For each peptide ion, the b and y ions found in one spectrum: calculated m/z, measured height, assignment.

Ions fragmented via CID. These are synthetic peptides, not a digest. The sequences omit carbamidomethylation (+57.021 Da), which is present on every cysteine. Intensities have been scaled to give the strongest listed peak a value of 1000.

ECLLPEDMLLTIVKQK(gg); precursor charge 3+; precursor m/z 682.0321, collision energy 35
{261.156, 20} y1
{290.081, 20} b2
{389.214, 10} y2
{403.165, 20} b3
{472.300, 10} y7++
{516.249, 20} b4
{517.309, 50} y3
{594.363, 10} y9++
{613.301, 10} b5
{616.378, 80} y4
{651.876, 110} y10++
{729.462, 20} y5
{742.344, 10} b6
{764.924, 1000} y12++
{821.466, 200} y13++
{828.441, 20} b14++
{830.509, 30} y6
{878.008, 140} y14++
{892.470, 20} b15++
{943.594, 10} y7
{988.411, 10} b8

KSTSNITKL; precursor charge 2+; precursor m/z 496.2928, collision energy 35
{216.134, 29} b2
{260.197, 250} y2
{317.182, 15} b3
{361.245, 191} y3
{366.698, 44} b7++
{404.214, 29} b4
{430.745, 88} b8++
{474.329, 103} y4
{518.257, 44} b5
{588.372, 44} y5
{631.341, 309} b6
{675.404, 74} y6
{732.389, 1000} b7
{776.451, 235} y7
{860.484, 191} b8
{863.483, 882} y8

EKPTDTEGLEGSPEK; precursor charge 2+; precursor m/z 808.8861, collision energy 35
{258.145, 10} b2
{355.198, 30} b3
{373.208, 130} y3
{456.245, 20} b4
{460.240, 40} y4
{517.262, 130} y5
{571.272, 100} b5
{646.304, 80} y6
{671.312, 130} b13++
{672.320, 40} b6
{680.317, 930} y13++
{735.833, 40} b14++
{744.365, 190} y14++
{759.388, 20} y7
{801.362, 120} b7
{816.410, 150} y8
{945.452, 110} y9
{971.468, 30} b9
{1046.500, 320} y10
{1100.511, 80} b10
{1157.532, 20} b11
{1161.527, 80} y11
{1244.564, 60} b12
{1262.575, 30} y12
{1341.617, 30} b13
{1359.627, 1000} y13
{1470.659, 30} b14

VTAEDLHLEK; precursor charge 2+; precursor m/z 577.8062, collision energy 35
{201.123, 140} b2
{276.155, 80} y2
{377.708, 10} y6++
{383.690, 10} b7++
{389.239, 160} y3
{401.203, 50} b4
{442.230, 30} y7++
{477.748, 810} y8++
{504.753, 10} b9++
{516.230, 60} b5
{526.298, 220} y4
{528.272, 820} y9++
{629.314, 40} b6
{639.382, 170} y5
{754.409, 310} y6
{766.373, 130} b7
{879.457, 160} b8
{883.452, 290} y7
{954.489, 1000} y8
{1008.500, 200} b9
{1055.537, 120} y9

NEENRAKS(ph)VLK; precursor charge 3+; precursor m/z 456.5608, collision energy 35
{147.113, 94} y1
{244.093, 234} b2
{260.197, 47} y2
{322.143, 31} b5++
{327.683, 62} y5++
{357.662, 31} b6++
{359.265, 109} y3
{363.202, 78} y6++
{373.135, 78} b3
{421.709, 266} b7++
{441.252, 141} y7++
{498.274, 219} y8++
{505.209, 203} b8++
{526.264, 94} y4
{554.743, 344} b9++
{562.795, 1000} y9++
{611.285, 109} b10++
{627.316, 312} y10++
{643.279, 31} b5
{654.359, 31} y5
{714.317, 31} b6
{725.396, 31} y6

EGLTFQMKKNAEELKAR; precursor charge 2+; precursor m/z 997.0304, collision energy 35
{374.251, 50} y3
{401.203, 20} b4
{487.335, 190} y4
{529.801, 80} y9++
{548.271, 20} b5
{593.849, 20} y10++
{616.378, 230} y5
{659.369, 60} y11++
{676.330, 40} b6
{723.398, 70} y12++
{745.420, 140} y6
{753.867, 10} b13++
{796.932, 280} y13++
{807.371, 60} b7
{816.457, 260} y7
{847.456, 320} y14++
{874.456, 30} b15++
{903.998, 110} y15++
{909.975, 40} b16++
{930.500, 910} y8
{932.509, 560} y16++
{935.466, 60} b8
{1058.595, 1000} y9
{1063.560, 140} b9
{1177.603, 50} b10
{1186.690, 620} y10
{1248.641, 50} b11
{1317.731, 540} y11
{1377.683, 100} b12
{1445.789, 180} y12
{1506.726, 90} b13
{1592.858, 80} y13
{1619.810, 40} b14
{1693.905, 20} y14
{1747.905, 40} b15
{1818.942, 40} b16

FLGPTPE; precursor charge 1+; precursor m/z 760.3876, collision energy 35
{245.113, 580} y2
{261.160, 10} b2
{318.181, 30} b3
{346.161, 80} y3
{415.234, 20} b4
{443.214, 310} y4
{500.235, 1000} y5
{516.282, 930} b5
{613.334, 110} b6

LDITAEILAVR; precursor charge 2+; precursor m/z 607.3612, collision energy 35
{175.119, 80} y1
{229.118, 120} b2
{274.187, 330} y2
{286.200, 30} y5++
{342.202, 100} b3
{345.224, 1000} y3
{350.721, 20} y6++
{436.764, 20} y8++
{443.250, 380} b4
{458.309, 480} y4
{493.306, 330} y9++
{514.287, 340} b5
{550.819, 310} y10++
{571.393, 660} y5
{643.330, 190} b6
{700.435, 620} y6
{756.414, 460} b7
{771.472, 510} y7
{869.498, 670} b8
{872.520, 610} y8
{940.535, 390} b9
{985.604, 290} y9
{1039.603, 330} b10
{1100.631, 40} y10

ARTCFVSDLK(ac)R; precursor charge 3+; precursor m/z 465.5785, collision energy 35
{175.119, 40} y1
{228.146, 20} b2
{229.658, 20} y3++
{245.116, 10} b4++
{287.171, 40} y4++
{318.650, 140} b5++
{330.687, 370} y5++
{345.224, 140} y2
{368.184, 1000} b6++
{380.222, 100} y6++
{411.700, 250} b7++
{453.756, 160} y7++
{458.309, 110} y3
{489.224, 40} b4
{525.755, 110} b9++
{573.336, 160} y4
{584.295, 30} y9++
{610.808, 120} b10++
{636.292, 210} b5
{660.367, 910} y5
{662.346, 20} y10++
{735.361, 180} b6
{759.436, 60} y6
{822.393, 20} b7
{937.420, 10} b8